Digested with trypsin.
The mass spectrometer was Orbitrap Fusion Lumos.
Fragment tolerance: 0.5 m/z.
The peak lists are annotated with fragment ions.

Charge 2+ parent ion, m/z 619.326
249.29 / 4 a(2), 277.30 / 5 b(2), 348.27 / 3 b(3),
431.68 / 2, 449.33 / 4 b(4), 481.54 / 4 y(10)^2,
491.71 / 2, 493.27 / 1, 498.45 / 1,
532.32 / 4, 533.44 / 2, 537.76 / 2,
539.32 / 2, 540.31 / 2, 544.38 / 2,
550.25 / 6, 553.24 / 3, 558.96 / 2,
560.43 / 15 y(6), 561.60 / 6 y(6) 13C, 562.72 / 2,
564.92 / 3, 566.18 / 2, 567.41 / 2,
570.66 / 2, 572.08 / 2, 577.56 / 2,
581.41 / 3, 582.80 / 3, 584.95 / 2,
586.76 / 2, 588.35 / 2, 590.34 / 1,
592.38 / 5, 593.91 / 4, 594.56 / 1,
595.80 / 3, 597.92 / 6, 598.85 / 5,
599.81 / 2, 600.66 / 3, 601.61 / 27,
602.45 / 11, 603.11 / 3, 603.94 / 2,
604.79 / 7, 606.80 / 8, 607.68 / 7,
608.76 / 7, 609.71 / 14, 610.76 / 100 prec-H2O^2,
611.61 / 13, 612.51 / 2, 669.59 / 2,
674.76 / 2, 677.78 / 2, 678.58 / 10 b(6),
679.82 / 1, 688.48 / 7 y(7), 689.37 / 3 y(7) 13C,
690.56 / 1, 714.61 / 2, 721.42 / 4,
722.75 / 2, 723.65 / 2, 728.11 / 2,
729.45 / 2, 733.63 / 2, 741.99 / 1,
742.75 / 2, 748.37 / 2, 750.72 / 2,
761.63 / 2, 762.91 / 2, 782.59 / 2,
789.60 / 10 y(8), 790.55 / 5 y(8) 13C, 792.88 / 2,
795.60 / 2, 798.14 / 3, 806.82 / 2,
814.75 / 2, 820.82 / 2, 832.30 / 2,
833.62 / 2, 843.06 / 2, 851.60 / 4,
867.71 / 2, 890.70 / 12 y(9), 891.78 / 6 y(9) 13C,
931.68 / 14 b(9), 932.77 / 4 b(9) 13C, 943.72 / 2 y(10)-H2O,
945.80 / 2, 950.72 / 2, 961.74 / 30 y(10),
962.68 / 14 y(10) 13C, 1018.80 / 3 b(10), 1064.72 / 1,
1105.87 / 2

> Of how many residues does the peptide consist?
A total of 12 residues.

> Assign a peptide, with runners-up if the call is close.
YLATTKPGVSSN, probability 99%

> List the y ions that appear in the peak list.
y6, y7, y8, y9 and y10.

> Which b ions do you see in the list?
b2, b3, b4, b6, b9 and b10.